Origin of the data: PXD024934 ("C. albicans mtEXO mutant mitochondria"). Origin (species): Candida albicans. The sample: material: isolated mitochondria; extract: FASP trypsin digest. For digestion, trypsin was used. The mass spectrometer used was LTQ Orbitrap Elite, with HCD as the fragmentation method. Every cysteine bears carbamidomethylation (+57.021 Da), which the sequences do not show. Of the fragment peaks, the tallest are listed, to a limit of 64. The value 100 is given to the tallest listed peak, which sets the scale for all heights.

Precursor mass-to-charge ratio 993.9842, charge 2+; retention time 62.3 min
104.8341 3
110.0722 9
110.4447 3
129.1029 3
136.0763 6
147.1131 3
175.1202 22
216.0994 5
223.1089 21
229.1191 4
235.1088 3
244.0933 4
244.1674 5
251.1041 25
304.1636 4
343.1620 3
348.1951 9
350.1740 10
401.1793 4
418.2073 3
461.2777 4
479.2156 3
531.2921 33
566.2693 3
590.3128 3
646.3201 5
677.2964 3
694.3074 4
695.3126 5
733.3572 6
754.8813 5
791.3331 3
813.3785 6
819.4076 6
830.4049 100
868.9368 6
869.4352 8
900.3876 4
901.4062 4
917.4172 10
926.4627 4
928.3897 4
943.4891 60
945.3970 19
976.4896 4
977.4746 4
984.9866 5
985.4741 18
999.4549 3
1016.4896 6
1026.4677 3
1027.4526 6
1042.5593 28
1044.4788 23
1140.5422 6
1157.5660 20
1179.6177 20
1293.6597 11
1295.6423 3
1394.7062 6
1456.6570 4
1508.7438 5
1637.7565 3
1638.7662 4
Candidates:
  SYVENTNHVLPSDLNER (prob. 99%)
PTMs: none | Molecular formula: C84H131N25O31 | Calculated monoisotopic mass: 1985.9443 Da | Mass error: +4.8 ppm | Intensity explained: 83% | Cleavages seen: 15 of 16 | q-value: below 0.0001 | Source protein: Nuclear pore protein (CAALFM_C201220WA, A0A1D8PGB0)
Peak assignments:
175.12,y1
304.16,y2
418.21,y3
531.29,y4
646.32,y5
733.36,y6
830.40,y7
943.49,y8
1042.56,y9
1179.62,y10
590.31,y10 2+
1293.66,y11
1394.71,y12
1508.74,y13
754.88,y13 2+
819.41,y14 2+
868.94,y15 2+
251.10,b2
350.17,b3
479.22,b4
694.31,b6
1044.48,b9
1157.57,b10
401.18,y3-NH3
813.38,y7-NH3
926.46,y8-NH3
928.39,b8-NH3
1026.47,b9-H2O
1027.45,b9-NH3
1140.54,b10-NH3
223.11,a2
1016.49,a9
984.99,parent-H2O 2+
985.47,parent-NH3 2+
216.10,internal-NT
229.12,internal-VE
244.09,internal-EN
343.16,internal-VEN
110.07,imm H
136.08,imm Y
869.44,y15 2+ iso1